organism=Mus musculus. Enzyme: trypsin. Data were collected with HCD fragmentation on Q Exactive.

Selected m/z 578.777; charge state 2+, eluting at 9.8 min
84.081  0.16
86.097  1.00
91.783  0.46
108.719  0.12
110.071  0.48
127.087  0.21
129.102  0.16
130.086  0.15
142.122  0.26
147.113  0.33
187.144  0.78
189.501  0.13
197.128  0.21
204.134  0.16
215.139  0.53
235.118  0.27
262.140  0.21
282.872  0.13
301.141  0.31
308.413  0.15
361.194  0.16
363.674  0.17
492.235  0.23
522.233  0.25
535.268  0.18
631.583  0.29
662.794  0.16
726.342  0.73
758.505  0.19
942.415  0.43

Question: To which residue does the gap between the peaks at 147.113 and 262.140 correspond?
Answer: Gap: 115.027 | Match: aspartate (D) | Residue mass: 115.027

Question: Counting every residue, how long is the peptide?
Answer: Peptide length = 10 residues.

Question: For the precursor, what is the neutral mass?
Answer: Applying (m/z − 1.00728) × 2 yields 1155.539 Da.

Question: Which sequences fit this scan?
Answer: LTSEPHTEDK (prob. 99%)

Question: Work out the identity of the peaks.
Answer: 84.08 is imm. K-NH3, 86.10 is imm. L/I, 110.07 is imm. H, 129.10 is y1-H2O, 130.09 is y1-NH3, 147.11 is y1, 187.14 is a2, 197.13 is b2-H2O, 215.14 is b2, 235.12 is internal PH, 262.14 is y2, 363.67 is y6++, 492.24 is y4, 522.23 is y9++, 726.34 is y6, 942.42 is y8

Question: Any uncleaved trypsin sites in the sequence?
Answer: No, none.

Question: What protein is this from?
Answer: Ataxin-10 (Atxn10, P28658), residues 289 to 298.

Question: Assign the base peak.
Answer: That's imm. L/I at m/z 86.097, in other words the immonium ion of leucine or isoleucine.